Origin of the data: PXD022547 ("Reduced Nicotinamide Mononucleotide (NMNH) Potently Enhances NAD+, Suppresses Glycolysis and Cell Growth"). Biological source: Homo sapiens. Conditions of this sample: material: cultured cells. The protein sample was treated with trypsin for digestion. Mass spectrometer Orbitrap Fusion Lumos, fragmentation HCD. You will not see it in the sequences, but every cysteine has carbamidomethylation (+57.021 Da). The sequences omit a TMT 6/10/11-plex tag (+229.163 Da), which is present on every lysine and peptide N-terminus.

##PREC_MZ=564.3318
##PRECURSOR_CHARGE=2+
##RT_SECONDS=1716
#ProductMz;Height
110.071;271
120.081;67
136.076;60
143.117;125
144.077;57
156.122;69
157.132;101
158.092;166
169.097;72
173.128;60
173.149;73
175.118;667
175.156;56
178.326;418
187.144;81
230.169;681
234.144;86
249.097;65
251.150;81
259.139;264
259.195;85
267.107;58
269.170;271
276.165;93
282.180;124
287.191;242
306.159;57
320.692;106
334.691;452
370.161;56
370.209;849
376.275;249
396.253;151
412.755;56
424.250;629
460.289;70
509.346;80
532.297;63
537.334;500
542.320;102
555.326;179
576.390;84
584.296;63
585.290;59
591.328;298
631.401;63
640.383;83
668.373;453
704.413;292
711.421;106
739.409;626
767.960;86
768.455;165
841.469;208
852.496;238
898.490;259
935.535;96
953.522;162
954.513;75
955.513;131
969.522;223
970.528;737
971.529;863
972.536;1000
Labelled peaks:
370.209 b5(2+)
230.169 whole tag
175.118 y1
424.250 b2
739.409 b5
537.334 b3
668.373 b4
334.691 b4(2+)
591.328 y5
704.413 y6
110.071 H immonium
259.139 y2-17
287.191 b1
852.496 b6
841.469 y7
555.326 p-18(2+)
158.092 y1-17
396.253 a2
711.421 a5
935.535 b7-18
276.165 y2
259.195 a1
640.383 a4
251.150 HL internal
460.289 y4
Sequence: GHLMAITR
Assignment confidence: 0.99
Mods: only the fixed ones; Monoisotopic mass: 1126.6484 Da; Precursor mass error: +0.6 ppm; Explained intensity: 54%; Bonds covered: 7 of 7; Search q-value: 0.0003